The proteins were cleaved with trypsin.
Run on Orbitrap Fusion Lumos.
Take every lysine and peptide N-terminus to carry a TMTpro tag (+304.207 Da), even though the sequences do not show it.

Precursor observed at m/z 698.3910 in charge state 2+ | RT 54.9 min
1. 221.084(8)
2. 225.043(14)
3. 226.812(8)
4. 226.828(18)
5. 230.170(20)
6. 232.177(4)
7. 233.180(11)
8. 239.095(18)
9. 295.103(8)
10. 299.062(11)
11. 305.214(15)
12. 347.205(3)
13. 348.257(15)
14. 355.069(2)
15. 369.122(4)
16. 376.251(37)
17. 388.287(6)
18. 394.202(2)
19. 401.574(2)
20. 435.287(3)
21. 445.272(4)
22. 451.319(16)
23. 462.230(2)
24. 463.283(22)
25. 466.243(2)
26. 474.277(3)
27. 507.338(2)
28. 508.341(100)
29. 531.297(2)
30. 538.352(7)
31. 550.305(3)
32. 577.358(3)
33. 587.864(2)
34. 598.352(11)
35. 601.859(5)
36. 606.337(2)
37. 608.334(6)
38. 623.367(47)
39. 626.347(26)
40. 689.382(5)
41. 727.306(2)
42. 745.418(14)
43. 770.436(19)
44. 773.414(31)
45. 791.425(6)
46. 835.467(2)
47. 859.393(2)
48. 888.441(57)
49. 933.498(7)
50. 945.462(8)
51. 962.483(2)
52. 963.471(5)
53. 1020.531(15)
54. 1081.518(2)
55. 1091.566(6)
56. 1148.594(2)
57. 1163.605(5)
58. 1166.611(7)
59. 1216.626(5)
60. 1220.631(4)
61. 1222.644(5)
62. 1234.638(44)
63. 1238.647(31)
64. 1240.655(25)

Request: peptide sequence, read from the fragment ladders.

Precursor at m/z 698.3910 and 2+, hence neutral mass 1394.767 Da.

Starting from water plus a proton (19.018), the y series reads from the C-terminus:
y1 451.319: +432.301 = K(+304.21)
y2 508.341: +57.022 = G
y3 623.367: +115.026 = possibly D
y4 770.436: +147.069 = F
y5 933.498: +163.062 = Y
y6 1020.531: +87.033 = S
How far from the last y ion to MH+? 375.24 = A with the terminal +304.21

b fragments, read from the N-terminus, starting with one proton (1.007):
b1 376.251: +375.244 = A with the terminal +304.21
b2 463.283: +87.032 = S
b3 626.347: +163.064 = Y
b4 773.414: +147.067 = F
b5 888.441: +115.027 = possibly D
b6 945.462: +57.021 = G
Remaining mass between the last b ion and MH+ - H2O: 432.30 = K(+304.21)

Result: ASYF(115.027 Da)GK, incomplete where a mass is shown.

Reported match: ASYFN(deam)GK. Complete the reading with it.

115.027: N(deam), 115.027 by calculation
The peptide's calculated mass is 1394.769 Da.

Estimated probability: 0.99
Matched peaks:
m/z 305.214: whole tag
m/z 348.257: a1+
m/z 376.251: b1+
m/z 435.287: a2+
m/z 445.272: b2-H2O+
m/z 451.319: y1+
m/z 463.283: b2+
m/z 508.341: y2+
m/z 598.352: a3+
m/z 606.337: y3-NH3+
m/z 608.334: b3-H2O+
m/z 623.367: y3+
m/z 626.347: b3+
m/z 689.382: precursor-H2O++
m/z 745.418: a4+
m/z 770.436: y4+
m/z 773.414: b4+
m/z 888.441: b5+
m/z 933.498: y5+
m/z 945.462: b6+
m/z 1020.531: y6+